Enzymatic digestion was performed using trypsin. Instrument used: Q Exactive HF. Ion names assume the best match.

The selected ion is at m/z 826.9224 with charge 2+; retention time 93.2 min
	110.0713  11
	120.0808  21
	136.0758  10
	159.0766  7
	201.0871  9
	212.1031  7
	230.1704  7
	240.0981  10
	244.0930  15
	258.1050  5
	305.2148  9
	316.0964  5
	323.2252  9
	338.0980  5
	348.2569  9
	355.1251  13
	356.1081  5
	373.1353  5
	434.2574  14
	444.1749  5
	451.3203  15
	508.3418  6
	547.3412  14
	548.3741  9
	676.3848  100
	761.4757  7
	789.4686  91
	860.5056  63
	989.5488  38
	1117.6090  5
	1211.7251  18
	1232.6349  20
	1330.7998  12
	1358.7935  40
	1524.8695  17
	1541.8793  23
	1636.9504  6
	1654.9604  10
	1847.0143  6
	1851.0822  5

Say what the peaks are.
434.2574	b1 +(tmtpro)-E
547.3412	b2 +I
676.3848	b3 +E
789.4686	b4 +I
860.5056	b5 +A
989.5488	b6 +E
1117.6090	b7 +Q
1232.6349	b8 +D
761.4757	a4
159.0766	int. SA
201.0871	int. AE
244.0930	int. QD
355.1251	int. EQD-H2O
373.1353	int. EQD
444.1749	int. AEQD
305.2148	whole tag

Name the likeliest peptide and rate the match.
(tmtpro)-EIEIAEQDMSAL
Chance of being right: 99%